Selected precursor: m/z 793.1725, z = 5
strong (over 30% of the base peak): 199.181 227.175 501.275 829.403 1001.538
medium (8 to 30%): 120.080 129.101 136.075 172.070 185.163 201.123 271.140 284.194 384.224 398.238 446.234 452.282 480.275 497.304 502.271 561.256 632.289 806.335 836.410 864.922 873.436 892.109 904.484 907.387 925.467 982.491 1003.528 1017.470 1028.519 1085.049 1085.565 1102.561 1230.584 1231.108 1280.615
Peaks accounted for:
- F immonium, 120.080
- Y immonium, 136.075
- y4, 446.234
- y9(2+), 501.275
- y5, 561.256
- y6, 632.289
- b7, 806.335
- y15(2+), 829.403
- y16(2+), 864.922
- y8, 873.436
- b8, 907.387
- y9, 1001.538
Peptide call: YRGDQDATMSILDISMMTGFAPDTDDLKQLAN(deam)GVDR, probable
Modifications: deamidation on N32; Molecular formula: C166H265N45O61S3; Calculated mass: 3960.8180 Da; Precursor error: +2.1 ppm; Matched intensity: 37%; Cleavages seen: 9 of 35; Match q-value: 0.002; From protein: Complement C3 (C3, P01024); Residues: 1392-1427; Organism: Homo sapiens; Precursor neutral mass: 3960.826 Da; Order not shown by the fragments: Y1-A7, M9-F20, P22-L27, Q29-L30, G33-R36

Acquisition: Organism of origin: Homo sapiens. Experimental condition: material: hemodialysis membrane eluate; clinical group: end stage renal disease; treatment: hemodialysis; extract: chaotropic buffer elution; time: day 5; method: Orbitrap Exploris 480 with FAIMS. Digestion protease: trypsin. The technique used to fragment the peptides was HCD.